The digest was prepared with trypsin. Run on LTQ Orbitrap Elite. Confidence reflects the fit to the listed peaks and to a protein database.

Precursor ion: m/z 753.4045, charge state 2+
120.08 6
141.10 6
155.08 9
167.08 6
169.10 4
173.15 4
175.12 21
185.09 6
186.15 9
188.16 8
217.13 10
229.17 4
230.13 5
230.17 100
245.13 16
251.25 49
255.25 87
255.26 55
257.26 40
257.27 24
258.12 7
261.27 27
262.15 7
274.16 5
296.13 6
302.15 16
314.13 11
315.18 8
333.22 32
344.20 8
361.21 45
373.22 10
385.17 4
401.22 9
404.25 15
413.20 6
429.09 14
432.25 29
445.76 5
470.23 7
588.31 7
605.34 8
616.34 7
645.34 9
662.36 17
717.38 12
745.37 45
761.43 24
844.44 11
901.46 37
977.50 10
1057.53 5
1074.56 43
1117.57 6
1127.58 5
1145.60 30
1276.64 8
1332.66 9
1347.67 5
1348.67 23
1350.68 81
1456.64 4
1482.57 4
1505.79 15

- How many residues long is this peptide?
  The peptide is 12 residues long.

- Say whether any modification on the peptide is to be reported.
  Yes, it bears a TMT 6/10/11-plex tag on the N-terminus.

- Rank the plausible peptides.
    [TMT6plex]-MAPSEVGPFVSR (prob. 99%)

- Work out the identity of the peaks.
  * 175.12 = y1
* 262.15 = y2
* 605.34 = y5
* 662.36 = y6
* 761.43 = y7
* 977.50 = y9
* 1074.56 = y10
* 361.21 = b1
* 432.25 = b2
* 616.34 = b4
* 745.37 = b5
* 844.44 = b6
* 901.46 = b7
* 344.20 = y3-NH3
* 588.31 = y5-NH3
* 645.34 = y6-NH3
* 1057.53 = y10-NH3
* 1127.58 = b9-H2O
* 333.22 = a1
* 404.25 = a2
* 717.38 = a5
* 1505.79 = precursor
* 296.13 = int(PSE-H2O)
* 302.15 = int(GPF)
* 314.13 = int(PSE)
* 385.17 = int(APSE)
* 401.22 = int(VGPF)
* 413.20 = int(PSEV)
* 470.23 = int(PSEVG)
* 120.08 = immonium F
* 230.17 = cleaved tag